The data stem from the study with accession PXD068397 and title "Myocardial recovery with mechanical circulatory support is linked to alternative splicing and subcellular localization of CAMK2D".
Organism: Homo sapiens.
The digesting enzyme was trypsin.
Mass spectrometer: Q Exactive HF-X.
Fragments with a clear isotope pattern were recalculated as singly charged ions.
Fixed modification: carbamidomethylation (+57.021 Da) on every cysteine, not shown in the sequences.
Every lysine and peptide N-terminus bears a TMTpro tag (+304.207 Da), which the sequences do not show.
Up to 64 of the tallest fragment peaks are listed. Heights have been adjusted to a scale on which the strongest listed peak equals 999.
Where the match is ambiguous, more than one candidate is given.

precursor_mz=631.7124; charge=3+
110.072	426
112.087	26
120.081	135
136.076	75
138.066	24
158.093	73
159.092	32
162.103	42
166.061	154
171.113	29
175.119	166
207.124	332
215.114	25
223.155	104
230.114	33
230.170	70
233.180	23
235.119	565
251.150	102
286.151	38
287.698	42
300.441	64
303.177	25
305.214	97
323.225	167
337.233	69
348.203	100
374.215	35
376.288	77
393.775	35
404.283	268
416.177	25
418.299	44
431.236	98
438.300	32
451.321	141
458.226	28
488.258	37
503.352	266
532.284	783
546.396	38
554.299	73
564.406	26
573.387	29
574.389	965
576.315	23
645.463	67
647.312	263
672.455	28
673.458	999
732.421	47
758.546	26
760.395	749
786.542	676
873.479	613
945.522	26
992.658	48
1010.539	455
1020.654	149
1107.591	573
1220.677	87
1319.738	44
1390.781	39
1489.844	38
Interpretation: VVAVLPHILDTGAAGR, probability 99%
PTMs: only the fixed ones; Molecular formula: C79[13C]7H146N22[15N]2O23; Error: -0.8 ppm; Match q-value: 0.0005; Measured neutral mass: 1892.115 Da; Termini: one end was not made by the enzyme; Residues whose order the peaks leave open: A14-G15
Ions assigned: immonium H 110.072, immonium R-NH3 112.087, y1-NH3 158.093, int(VA) 171.113, y1 175.119, int(PH-CO) 207.124, y2-NH3 215.114, int(HI-CO) 223.155, int(TGA) 230.114, int(PH) 235.119, int(HI) 251.150, y3-NH3 286.151, y3 303.177, cleaved tag 305.214, int(LPH) 348.203, y4 374.215, a1 376.288, b1 404.283, y5 431.236, b2 503.352, y6 532.284, a3 546.396, y11^2 554.299, b3 574.389, int(PHILD) 576.315, a4 645.463, y7 647.312, b4 673.458, a5 758.546, y8 760.395, b5 786.542, y9 873.479, a7 992.658, y10 1010.539, b7 1020.654, y11 1107.591, y12 1220.677, y13 1319.738, y14 1390.781, y15 1489.844